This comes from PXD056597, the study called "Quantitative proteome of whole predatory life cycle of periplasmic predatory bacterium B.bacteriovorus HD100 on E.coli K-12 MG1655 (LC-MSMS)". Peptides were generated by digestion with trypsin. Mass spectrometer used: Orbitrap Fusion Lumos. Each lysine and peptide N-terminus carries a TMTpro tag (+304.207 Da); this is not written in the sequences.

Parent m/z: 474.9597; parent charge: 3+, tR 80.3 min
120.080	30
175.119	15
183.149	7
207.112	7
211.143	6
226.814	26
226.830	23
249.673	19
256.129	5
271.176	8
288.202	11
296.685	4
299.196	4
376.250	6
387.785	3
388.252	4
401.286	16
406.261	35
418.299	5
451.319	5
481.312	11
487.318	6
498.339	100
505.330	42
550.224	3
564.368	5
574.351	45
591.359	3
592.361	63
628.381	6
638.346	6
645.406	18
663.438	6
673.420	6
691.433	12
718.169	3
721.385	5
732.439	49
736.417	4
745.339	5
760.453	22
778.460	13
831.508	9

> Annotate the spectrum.
175.119 -> y1, 288.202 -> y2, 401.286 -> y3, 498.339 -> y4, 249.673 -> y4²⁺, 645.406 -> y5, 732.439 -> y6, 831.508 -> y7, 406.261 -> b1, 505.330 -> b2, 592.361 -> b3, 691.433 -> b4, 778.460 -> b5, 271.176 -> y2-NH3, 481.312 -> y4-NH3, 628.381 -> y5-NH3, 487.318 -> b2-H2O, 574.351 -> b3-H2O, 673.420 -> b4-H2O, 760.453 -> b5-H2O, 564.368 -> a3, 663.438 -> a4, 183.149 -> int. PI-CO, 211.143 -> int. PI, 120.080 -> immonium F

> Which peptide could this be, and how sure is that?
TVSVSFPIIR
Conf.: confident